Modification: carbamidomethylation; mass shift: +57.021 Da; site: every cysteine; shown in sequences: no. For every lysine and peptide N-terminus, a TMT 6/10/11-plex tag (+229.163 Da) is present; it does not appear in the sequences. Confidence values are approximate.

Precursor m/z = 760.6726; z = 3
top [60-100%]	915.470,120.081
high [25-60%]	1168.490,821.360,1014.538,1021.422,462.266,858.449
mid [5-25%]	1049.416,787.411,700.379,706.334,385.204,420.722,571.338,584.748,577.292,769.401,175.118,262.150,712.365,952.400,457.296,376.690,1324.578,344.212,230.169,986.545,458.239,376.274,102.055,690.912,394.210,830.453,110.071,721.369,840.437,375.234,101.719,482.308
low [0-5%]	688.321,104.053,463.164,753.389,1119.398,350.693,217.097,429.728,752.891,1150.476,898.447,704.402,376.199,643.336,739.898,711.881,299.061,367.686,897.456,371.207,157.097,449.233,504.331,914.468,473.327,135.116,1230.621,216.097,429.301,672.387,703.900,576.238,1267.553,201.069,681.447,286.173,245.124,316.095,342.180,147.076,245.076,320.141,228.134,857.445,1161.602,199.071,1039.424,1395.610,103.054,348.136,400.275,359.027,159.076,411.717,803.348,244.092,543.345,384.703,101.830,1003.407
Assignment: NLNESAGVFS[Phospho]MDEDSLSR
Match probability: 99%
Other candidates: none
Mods: phosphorylation on S10; Molecular formula: C88[13C]4H148N24[15N]O38PS; Error: -0.9 ppm; Protein: AKT1 substrate 1 (proline-rich) (akt1s1, E7EY34); Measured neutral mass: 2278.996 Da
Interpreted peaks: 102.055 = immonium E, 104.053 = immonium M, 120.081 = immonium F, 157.097 = GV internal, 159.076 = SA internal, 175.118 = y1, 216.097 = SAG internal, 228.134 = LN internal, 230.169 = intact tag, 244.092 = NE internal, 245.076 = DE internal, 245.124 = y2-NH3, 262.150 = y2, 344.212 = b1, 375.234 = y3, 429.301 = a2, 457.296 = b2, 462.266 = y4, 543.345 = a3, 571.338 = b3, 577.292 = y5, 584.748 = y10-H3PO4 2+, 672.387 = a4, 688.321 = y6-H2O, 700.379 = b4, 706.334 = y6, 769.401 = b5-H2O, 787.411 = b5, 803.348 = y7-H2O, 821.360 = y7, 830.453 = a6, 840.437 = b6-H2O, 858.449 = b6, 897.456 = b7-H2O, 898.447 = b7-NH3, 915.470 = b7, 952.400 = y8, 986.545 = a8, 1014.538 = b8, 1021.422 = y9-H3PO4, 1119.398 = y9, 1161.602 = b9, 1168.490 = y10-H3PO4, 1230.621 = b10-H3PO4, 1267.553 = y11-H3PO4, 1324.578 = y12-H3PO4, 1395.610 = y13-H3PO4

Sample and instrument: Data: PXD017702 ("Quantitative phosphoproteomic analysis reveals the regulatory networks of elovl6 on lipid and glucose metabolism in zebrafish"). Organism: Danio rerio. Sample conditions: material: liver; extract: IMAC phosphopeptide enrichment; tmt mix: wild type and elovl6 knockout livers. The digest was prepared with trypsin. Setup: Q Exactive Plus, HCD.